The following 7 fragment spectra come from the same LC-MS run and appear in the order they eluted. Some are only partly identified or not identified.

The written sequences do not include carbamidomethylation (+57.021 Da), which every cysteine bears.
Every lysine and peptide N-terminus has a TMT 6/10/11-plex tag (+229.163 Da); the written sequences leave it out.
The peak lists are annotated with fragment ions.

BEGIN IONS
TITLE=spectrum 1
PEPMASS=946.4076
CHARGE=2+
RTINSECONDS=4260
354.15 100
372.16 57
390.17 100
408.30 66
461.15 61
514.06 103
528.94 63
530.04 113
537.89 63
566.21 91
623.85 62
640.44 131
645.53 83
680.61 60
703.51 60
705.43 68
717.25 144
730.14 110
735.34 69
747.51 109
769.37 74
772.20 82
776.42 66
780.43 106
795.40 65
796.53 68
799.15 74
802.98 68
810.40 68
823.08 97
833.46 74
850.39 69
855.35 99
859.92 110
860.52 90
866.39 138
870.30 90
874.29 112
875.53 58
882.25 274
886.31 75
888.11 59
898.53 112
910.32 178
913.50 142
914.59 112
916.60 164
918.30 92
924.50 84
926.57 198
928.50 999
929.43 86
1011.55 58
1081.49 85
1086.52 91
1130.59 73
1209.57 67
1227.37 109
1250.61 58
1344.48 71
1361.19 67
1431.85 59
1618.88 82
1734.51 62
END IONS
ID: not identified

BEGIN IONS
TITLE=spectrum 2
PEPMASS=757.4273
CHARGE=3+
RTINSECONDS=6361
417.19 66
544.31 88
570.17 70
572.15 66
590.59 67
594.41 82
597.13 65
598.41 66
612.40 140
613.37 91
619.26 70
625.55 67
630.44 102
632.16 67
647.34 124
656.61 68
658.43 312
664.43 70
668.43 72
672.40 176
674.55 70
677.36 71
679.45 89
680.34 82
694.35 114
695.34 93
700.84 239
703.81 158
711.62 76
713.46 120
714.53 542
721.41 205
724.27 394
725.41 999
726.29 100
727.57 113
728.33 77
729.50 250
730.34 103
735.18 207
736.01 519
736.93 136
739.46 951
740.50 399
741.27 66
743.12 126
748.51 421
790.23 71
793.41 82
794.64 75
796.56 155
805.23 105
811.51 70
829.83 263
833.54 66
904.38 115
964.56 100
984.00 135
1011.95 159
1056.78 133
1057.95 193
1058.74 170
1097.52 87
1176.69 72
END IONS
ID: unassigned

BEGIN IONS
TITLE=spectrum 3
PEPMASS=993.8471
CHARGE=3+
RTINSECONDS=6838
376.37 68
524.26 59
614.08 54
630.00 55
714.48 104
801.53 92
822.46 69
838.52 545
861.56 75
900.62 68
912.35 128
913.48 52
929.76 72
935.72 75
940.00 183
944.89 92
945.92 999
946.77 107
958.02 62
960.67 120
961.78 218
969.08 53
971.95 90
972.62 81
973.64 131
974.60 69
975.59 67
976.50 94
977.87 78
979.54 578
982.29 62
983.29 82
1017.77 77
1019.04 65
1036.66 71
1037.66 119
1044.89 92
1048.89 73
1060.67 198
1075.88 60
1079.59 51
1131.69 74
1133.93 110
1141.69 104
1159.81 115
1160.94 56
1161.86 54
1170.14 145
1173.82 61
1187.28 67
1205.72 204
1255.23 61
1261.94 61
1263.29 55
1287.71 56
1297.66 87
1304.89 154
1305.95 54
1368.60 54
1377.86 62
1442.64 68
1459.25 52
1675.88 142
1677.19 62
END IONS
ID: unknown

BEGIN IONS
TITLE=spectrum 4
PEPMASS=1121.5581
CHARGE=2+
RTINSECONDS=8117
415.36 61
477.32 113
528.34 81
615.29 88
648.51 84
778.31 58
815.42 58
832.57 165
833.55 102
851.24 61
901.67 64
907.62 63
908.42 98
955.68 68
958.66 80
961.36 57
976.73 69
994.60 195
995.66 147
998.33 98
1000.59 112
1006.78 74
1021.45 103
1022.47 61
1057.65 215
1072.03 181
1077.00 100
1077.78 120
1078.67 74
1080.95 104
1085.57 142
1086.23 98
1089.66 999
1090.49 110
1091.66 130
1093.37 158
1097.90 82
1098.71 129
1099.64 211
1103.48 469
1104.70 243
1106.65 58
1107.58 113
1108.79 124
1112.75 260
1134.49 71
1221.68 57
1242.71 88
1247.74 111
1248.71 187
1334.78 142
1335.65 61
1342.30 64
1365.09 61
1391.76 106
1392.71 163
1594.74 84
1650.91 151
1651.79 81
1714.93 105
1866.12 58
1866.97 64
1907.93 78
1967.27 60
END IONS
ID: unassigned

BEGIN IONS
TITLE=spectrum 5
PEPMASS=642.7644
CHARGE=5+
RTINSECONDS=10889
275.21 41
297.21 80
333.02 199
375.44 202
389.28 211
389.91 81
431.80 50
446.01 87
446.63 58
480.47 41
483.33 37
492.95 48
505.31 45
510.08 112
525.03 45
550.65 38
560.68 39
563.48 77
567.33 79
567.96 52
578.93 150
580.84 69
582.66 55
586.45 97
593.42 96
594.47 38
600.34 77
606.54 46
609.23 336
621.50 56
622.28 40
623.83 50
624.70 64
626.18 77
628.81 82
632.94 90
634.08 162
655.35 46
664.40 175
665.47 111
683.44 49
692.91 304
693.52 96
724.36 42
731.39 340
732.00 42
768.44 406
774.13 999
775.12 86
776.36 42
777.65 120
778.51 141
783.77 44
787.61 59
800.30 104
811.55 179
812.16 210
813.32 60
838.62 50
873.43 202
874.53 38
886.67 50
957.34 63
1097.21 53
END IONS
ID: no peptide assigned

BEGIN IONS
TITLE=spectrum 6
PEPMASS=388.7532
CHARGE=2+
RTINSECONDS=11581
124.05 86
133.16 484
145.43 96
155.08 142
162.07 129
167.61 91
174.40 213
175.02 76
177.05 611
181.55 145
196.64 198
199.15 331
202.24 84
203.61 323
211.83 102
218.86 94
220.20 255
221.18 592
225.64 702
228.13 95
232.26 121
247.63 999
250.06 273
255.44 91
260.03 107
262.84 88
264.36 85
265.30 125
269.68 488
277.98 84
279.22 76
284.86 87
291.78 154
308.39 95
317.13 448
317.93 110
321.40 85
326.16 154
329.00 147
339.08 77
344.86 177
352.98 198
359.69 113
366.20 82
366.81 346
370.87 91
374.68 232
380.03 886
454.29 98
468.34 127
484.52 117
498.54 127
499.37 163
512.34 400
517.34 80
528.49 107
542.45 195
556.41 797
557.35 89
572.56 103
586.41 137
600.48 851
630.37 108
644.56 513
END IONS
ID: unassigned

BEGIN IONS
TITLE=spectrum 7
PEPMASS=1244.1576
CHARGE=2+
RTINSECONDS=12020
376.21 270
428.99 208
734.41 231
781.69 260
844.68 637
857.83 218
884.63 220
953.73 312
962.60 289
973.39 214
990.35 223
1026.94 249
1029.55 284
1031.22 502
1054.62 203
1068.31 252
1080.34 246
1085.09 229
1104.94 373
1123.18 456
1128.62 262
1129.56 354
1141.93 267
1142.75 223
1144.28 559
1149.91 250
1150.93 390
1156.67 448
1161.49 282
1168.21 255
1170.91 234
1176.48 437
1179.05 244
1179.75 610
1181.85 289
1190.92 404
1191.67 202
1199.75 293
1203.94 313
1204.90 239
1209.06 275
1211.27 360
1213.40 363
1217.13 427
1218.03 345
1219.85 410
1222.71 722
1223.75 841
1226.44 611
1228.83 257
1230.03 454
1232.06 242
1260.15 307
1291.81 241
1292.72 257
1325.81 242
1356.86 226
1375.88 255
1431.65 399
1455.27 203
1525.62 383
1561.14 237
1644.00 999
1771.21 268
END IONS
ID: unassigned

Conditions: This one is from Mus musculus. Sample conditions: strain: NIH3T3; material: cell lysate; extract: biotinylated 20(S)-hydroxycholesterol probe pulldown; method: TMT10plex labelling, real-time search. The digesting enzyme was trypsin. Fragmented using CID. Fragment masses are of low resolution, good to about 0.5 m/z.